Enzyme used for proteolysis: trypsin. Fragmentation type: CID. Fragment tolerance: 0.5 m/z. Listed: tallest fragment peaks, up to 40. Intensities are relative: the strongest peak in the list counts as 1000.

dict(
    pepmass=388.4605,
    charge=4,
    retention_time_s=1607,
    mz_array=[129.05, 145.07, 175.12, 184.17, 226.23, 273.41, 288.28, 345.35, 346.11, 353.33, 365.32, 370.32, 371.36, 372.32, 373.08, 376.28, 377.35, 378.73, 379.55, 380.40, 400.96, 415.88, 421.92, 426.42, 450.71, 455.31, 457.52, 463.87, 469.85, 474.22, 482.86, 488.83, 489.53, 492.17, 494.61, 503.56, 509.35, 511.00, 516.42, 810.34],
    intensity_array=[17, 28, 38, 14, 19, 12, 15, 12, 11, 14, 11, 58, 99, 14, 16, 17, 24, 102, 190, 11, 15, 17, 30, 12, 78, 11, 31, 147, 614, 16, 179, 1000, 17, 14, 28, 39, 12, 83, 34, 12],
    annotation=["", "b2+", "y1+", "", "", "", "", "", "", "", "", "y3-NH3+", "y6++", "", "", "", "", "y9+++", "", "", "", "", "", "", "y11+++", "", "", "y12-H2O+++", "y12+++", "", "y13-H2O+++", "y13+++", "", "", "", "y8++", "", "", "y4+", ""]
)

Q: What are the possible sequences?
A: {"SGGSEKYTPKEVLR": 0.99}